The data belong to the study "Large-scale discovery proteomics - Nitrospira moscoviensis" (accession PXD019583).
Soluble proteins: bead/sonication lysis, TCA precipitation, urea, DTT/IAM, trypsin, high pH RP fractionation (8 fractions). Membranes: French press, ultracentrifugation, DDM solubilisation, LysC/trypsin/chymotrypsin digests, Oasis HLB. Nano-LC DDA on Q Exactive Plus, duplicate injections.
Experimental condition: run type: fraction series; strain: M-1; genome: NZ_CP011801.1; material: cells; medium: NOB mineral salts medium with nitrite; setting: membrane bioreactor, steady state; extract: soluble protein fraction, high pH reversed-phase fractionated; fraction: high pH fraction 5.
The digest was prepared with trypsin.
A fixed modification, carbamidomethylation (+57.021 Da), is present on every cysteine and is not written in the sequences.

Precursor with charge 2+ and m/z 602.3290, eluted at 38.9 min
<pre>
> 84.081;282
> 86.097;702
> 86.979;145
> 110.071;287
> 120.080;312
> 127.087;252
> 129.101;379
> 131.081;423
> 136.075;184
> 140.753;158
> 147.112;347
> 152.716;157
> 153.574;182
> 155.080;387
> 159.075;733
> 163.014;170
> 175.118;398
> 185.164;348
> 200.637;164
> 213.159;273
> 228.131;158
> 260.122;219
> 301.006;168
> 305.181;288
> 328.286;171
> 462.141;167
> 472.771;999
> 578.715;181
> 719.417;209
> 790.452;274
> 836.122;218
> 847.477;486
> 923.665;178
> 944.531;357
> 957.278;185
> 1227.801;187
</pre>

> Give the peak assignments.
* 147.11 = y1 +K
* 305.18 = y3 +TG
* 719.42 = y7
* 790.45 = y8 +A
* 847.48 = y9 +G
* 944.53 = y10 +P
* 472.77 = y10++
* 159.08 = b2 +SA
* 260.12 = b3 +T
* 129.10 = y1-H2O
* 131.08 = a2
* 127.09 = internal PG-CO
* 155.08 = internal PG
* 84.08 = immonium K-NH3
* 86.10 = immonium L/I

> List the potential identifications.
SATPGATLSLTGK
Probability correct: 99%
Next best: none in contention

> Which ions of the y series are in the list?
y1, y3, y7, y8, y9 and y10.

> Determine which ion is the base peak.
The peak at m/z 472.771 is y10++: the last 10 residues (PGATLSLTGK), charge 2+.

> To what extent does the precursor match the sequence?
m/z (calc) = 602.3326; error = -6.0 ppm.